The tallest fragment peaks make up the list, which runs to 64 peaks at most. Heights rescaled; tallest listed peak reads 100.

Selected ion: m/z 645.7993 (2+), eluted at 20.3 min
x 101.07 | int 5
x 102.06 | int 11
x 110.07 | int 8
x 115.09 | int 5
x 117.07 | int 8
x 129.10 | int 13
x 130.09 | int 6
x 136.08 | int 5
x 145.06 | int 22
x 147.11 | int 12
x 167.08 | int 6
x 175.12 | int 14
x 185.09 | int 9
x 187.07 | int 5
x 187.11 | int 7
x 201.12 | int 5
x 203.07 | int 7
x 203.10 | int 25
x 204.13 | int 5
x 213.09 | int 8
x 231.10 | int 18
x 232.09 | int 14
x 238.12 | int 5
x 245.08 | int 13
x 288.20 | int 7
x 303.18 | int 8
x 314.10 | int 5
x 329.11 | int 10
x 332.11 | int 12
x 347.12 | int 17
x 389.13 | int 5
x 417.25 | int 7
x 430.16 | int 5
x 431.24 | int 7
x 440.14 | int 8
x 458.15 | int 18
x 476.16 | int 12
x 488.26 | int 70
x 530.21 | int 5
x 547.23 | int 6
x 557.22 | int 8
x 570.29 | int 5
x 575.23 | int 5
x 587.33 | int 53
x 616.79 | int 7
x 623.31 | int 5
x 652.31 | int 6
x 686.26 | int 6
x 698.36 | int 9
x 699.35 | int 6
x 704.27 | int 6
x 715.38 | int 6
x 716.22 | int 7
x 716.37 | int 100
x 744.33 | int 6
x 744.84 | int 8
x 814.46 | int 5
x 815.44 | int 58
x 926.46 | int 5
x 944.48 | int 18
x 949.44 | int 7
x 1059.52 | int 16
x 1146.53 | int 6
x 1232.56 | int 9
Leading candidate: SGSDEVQ[Deamidated]VGQQR
Confidence: firm
Modifications: deamidation on Q7
Chemical formula: C50H83N17O23
Monoisotopic mass: 1289.5848 Da
Error: -0.6 ppm
Intensity explained: 69%
Backbone bonds with an ion: 10 of 11
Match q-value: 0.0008
From protein: Complement C3 (C3, P01024)
Location: 1571-1582
Protein's organism: Homo sapiens
Measured neutral mass: 1289.584 Da
Order not fixed by the main ion series: S1-G2
Annotated peaks: [(101.07, "Imm-Q"), (102.06, "Imm-E"), (117.07, "a2+"), (145.06, "b2+"), (175.12, "y1+"), (203.07, "internal SD"), (232.09, "b3+"), (245.08, "internal DE"), (303.18, "y2+"), (314.10, "internal SDE-H2O"), (329.11, "b4-H2O+"), (332.11, "internal SDE"), (347.12, "b4+"), (389.13, "internal GSDE"), (431.24, "y3+"), (458.15, "b5-H2O+"), (476.16, "b5+"), (488.26, "y4+"), (547.23, "a6+"), (557.22, "b6-H2O+"), (570.29, "y5-NH3+"), (575.23, "b6+"), (587.33, "y5+"), (686.26, "b7-H2O+"), (699.35, "y6-NH3+"), (704.27, "b7+"), (716.37, "y6+"), (815.44, "y7+"), (926.46, "y8-H2O+"), (944.48, "y8+"), (1059.52, "y9+"), (1146.53, "y10+")]

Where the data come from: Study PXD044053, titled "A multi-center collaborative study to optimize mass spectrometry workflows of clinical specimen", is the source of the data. Taxonomy: Homo sapiens. Proteolytic enzyme: trypsin. Spectra were acquired by HCD fragmentation.